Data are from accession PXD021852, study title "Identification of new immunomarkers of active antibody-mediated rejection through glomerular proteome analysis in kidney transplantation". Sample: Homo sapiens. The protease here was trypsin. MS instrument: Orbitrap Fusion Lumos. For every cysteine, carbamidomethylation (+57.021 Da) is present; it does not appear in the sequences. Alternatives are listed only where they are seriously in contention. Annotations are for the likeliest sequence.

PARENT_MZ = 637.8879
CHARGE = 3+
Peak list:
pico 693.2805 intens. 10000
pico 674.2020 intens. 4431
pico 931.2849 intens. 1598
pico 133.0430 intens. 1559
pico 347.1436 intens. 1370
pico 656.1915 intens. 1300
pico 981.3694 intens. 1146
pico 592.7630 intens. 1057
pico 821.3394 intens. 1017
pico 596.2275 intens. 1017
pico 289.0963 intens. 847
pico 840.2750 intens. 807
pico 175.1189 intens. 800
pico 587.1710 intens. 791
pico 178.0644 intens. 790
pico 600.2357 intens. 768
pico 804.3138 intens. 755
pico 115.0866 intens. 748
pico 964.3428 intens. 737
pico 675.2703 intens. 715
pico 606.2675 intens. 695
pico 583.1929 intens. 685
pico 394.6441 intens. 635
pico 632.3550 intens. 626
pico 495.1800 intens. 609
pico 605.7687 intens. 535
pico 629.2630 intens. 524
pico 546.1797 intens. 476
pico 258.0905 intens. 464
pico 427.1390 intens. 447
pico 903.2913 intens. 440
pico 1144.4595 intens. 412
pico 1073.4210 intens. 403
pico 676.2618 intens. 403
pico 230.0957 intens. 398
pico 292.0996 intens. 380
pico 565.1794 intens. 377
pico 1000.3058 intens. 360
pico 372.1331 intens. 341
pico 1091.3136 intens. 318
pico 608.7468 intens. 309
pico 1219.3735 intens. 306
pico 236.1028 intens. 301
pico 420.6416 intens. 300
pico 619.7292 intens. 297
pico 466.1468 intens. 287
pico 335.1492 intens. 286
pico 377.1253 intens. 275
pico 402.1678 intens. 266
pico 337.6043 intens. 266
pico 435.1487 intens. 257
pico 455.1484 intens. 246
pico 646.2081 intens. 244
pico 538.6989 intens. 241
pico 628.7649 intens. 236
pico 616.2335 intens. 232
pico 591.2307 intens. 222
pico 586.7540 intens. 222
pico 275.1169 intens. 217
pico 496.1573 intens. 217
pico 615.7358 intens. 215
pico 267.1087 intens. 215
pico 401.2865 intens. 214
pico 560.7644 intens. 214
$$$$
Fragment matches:
m/z 175.12: y1
m/z 335.15: y2
m/z 495.18: y3
m/z 596.23: y4
m/z 693.28: y5
m/z 347.14: y5 2+
m/z 821.34: y6
m/z 981.37: y7
m/z 619.73: y9 2+
m/z 267.11: b2
m/z 427.14: b3
m/z 587.17: b4
m/z 674.20: b5
m/z 337.60: b5 2+
m/z 931.28: b7
m/z 466.15: b7 2+
m/z 1091.31: b8
m/z 1219.37: b9
m/z 675.27: y5-H2O
m/z 804.31: y6-NH3
m/z 402.17: y6-H2O 2+
m/z 964.34: y7-NH3
m/z 656.19: b5-H2O
m/z 377.13: b6-H2O 2+
m/z 646.21: a5
m/z 903.29: a7
m/z 230.10: internal-PC-CO
m/z 258.09: internal-PC
m/z 289.10: internal-CQ
m/z 546.18: internal-PCCQ
m/z 133.04: imm C(cam)
What it could be:
- (fo)-THCCSPCCQPTCCR 0.65
- T(fo)HCCSPCCQPTCCR 0.25
Precursor neutral mass: 1910.642 Da